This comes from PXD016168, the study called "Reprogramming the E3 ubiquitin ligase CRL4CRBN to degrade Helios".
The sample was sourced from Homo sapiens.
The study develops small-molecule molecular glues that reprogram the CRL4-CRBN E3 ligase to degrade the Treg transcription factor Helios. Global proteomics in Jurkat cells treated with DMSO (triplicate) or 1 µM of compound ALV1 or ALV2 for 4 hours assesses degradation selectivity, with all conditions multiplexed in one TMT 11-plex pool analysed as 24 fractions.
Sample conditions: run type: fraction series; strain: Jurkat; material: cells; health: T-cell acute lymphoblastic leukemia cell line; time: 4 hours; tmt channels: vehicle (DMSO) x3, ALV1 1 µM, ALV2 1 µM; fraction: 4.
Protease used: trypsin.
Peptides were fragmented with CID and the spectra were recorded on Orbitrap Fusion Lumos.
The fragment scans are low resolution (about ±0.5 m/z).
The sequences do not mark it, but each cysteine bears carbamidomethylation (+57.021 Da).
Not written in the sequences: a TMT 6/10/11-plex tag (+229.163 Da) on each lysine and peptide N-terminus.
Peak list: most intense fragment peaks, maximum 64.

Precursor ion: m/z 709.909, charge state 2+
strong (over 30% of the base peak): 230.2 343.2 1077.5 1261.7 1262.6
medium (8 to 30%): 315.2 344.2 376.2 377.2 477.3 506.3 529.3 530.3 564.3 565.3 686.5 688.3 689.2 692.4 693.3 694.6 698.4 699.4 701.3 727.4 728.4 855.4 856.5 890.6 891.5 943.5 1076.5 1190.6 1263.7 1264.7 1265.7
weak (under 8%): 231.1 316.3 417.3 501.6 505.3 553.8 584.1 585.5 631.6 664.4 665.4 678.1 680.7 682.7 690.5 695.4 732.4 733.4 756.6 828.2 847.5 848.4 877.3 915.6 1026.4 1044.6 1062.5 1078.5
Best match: IWYYSTK
Reliability: near certain, 99%
Close rivals: nothing close
Mods: only the fixed ones | Calculated mass: 1417.8011 Da | Share of listed intensity explained: 28% | Source protein: Nucleosome-remodeling factor subunit BPTF (BPTF, Q12830) | Organism: Homo sapiens | Observed mass: 1417.803 Da | Order not shown by the fragments: none
Labelled peaks: 343.2 [b1], 692.4 [b3], 564.3 [y3], 376.2 [y1], 1076.5 [y6], 890.6 [y5], 727.4 [y4], 315.2 [a1], 529.3 [b2], 477.3 [y2], 565.3 [y3 13C], 855.4 [b4], 664.4 [a3], 1026.4 [b6-NH3]